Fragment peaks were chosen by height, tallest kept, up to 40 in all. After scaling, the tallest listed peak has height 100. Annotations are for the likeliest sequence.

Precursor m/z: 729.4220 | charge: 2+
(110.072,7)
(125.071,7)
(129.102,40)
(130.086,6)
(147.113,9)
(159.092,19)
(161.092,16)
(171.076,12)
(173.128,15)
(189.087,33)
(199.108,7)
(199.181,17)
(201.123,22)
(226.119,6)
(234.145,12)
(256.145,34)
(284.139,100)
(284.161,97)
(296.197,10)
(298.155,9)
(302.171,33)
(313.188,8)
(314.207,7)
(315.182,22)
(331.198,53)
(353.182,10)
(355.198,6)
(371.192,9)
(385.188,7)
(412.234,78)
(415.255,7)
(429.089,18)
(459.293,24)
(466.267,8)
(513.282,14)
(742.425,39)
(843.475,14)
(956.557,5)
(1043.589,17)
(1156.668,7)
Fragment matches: 284.14: PW internal | 284.16: b3-H2O | 412.23: PWK internal | 331.20: y3 | 129.10: y1-H2O | 742.43: y6 | 256.15: PW-CO internal | 189.09: b2 | 302.17: b3 | 459.29: y4 | 315.18: WK internal | 201.12: SI internal | 159.09: imm(W) | 1043.59: y9 | 161.09: a2 | 173.13: SI-CO internal | 843.48: y7 | 513.28: TPWK internal | 171.08: b2-H2O | 234.15: y2 | 296.20: SII-H2O internal | 147.11: y1 | 313.19: y3-H2O | 314.21: SII internal | 1156.67: y10 | 385.19: TPW internal | 199.11: TP internal | 415.26: b4 | 130.09: y1-NH3 | 956.56: y8
Top hit: TSIISLTPWKPSK
Est. probability: 0.99
Other possibilities: none in contention
Modified residues: none
Precursor error: +0.3 ppm
Explained intensity: 89%
Source protein: Protein EVI2B (EVI2B, P34910)
Neutral mass: 1456.829 Da
Order not shown by the fragments: T1-S2, P8-W9

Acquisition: Material from Homo sapiens was analysed. Sample conditions: clinical group: histologically normal; time: adult; material: monocytes; extract: SDS-PAGE gel protein fractionation; method: gel fractionation, LTQ Orbitrap Velos; fraction: 34. Enzyme: trypsin. Fragment ions were generated by HCD.